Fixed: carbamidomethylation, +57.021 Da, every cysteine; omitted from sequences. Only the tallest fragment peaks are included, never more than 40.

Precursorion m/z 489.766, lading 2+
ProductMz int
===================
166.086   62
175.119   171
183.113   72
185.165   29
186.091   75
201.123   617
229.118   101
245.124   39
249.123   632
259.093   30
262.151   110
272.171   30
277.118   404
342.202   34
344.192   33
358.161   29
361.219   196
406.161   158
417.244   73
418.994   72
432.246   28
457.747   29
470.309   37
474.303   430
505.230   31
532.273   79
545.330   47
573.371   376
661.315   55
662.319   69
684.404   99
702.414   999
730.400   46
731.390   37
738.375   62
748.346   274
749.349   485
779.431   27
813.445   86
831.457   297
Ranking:
1. FEEVIVSR: 99%
Elemental formula: C44H71N11O14 | Intensity explained: 63% | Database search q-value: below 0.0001 | Protein: Transcriptional regulator (MerR family) (merR, O66920) | Protein positions: 121-128 | Organism: Aquifex aeolicus | Observed mass: 977.517 Da | Stretches of unproven order: none
Ions assigned: 702.414 y6 | 249.123 a2 | 474.303 y4 | 277.118 b2 | 573.371 y5 | 831.457 y7 | 361.219 y3 | 175.119 y1 | 406.161 b3 | 262.151 y2 | 684.404 y6-18 | 813.445 y7-18 | 245.124 y2-17 | 342.202 int. EVI | 344.192 y3-17 | 505.230 b4 | 259.093 int. EE | 358.161 int. EEV
Probably co-isolated: DLSEDLER [z=2] - 229.118 b2 | 417.244 y3 | 532.273 y4 | 661.315 y5 | 748.346 y6

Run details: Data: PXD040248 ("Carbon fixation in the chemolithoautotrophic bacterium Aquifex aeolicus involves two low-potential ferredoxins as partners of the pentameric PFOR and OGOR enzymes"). Species: Aquifex aeolicus. The sample: strain: VF5; material: cells; medium: SME mineral medium with thiosulfate under H2/CO2; time: late exponential phase; extract: total protein extract (5% SDS), S-Trap digestion. Protease used: trypsin. Run on Q Exactive, fragmented with HCD.